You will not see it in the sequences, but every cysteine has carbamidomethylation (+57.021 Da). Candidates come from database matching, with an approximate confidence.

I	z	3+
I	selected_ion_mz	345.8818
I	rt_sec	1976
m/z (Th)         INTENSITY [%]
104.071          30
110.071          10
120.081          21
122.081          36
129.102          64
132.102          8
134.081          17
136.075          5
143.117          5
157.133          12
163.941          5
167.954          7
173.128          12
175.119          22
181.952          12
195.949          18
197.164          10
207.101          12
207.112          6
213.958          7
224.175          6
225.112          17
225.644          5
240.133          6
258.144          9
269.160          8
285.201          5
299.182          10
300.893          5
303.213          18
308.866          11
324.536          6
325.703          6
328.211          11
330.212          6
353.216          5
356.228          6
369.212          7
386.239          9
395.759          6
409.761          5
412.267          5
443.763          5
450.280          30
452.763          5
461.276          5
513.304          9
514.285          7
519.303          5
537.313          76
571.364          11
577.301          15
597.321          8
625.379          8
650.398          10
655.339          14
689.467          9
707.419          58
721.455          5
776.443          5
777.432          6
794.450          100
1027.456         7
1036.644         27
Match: KLSGLSFKR (secure)
Formula: C47H82N14O12; Calculated mass: 1034.6237 Da; Error: -0.1 ppm; Bonds covered: 7 of 8; Order not shown by the fragments: K1-L2
Marked peaks: 120.081 imm(F), 175.119 y1, 224.175 b2-18, 225.644 y3^2+, 240.133 int. LSG-18, 258.144 int. LSG, 269.160 y4^2+, 285.201 y2-18, 303.213 y2, 325.703 y5^2+, 369.212 b4-17, 386.239 b4, 450.280 y3, 519.303 y4-18, 537.313 y4, 650.398 y5, 707.419 y6, 776.443 y7-18, 794.450 y7

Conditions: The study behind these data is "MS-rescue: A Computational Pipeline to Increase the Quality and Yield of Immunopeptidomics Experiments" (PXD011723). The sample under study is from Homo sapiens. The experiment did not involve protease digestion of the sample. Analysis was carried out on Orbitrap Fusion Lumos.